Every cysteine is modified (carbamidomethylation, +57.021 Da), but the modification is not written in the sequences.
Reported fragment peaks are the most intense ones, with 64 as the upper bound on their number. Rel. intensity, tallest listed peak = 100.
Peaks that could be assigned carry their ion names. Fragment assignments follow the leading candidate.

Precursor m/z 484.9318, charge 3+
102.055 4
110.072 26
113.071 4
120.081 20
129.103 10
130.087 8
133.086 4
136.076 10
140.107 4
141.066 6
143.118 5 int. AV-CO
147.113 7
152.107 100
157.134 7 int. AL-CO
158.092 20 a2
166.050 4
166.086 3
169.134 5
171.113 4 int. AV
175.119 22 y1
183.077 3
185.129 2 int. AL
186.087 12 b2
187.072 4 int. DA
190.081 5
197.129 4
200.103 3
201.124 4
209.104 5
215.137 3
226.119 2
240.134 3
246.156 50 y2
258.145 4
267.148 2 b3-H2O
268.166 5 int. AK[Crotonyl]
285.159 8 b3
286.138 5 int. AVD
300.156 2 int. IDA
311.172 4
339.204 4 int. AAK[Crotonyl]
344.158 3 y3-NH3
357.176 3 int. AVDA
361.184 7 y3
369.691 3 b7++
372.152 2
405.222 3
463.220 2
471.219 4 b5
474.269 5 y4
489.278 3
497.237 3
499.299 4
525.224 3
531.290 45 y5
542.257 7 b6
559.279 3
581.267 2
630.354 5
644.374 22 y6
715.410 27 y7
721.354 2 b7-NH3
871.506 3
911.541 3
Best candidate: NAVDAAK[Crotonyl]ALGIDAR 0.99
Modifications: crotonylation on K7 | Elemental formula: C62H105N19O21 | Monoisotopic mass: 1451.7732 Da | Mass error: +0.2 ppm | Intensity explained: 49% | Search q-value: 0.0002 | Protein's organism: Escherichia coli

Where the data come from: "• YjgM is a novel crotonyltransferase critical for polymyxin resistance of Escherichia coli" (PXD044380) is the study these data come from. Taxon: Escherichia coli. Recorded for this sample: material: whole-cell protein; genotype: wild type; extract: crotonyl-lysine peptide enrichment. The protease here was trypsin. Spectra were recorded on Q Exactive using HCD fragmentation.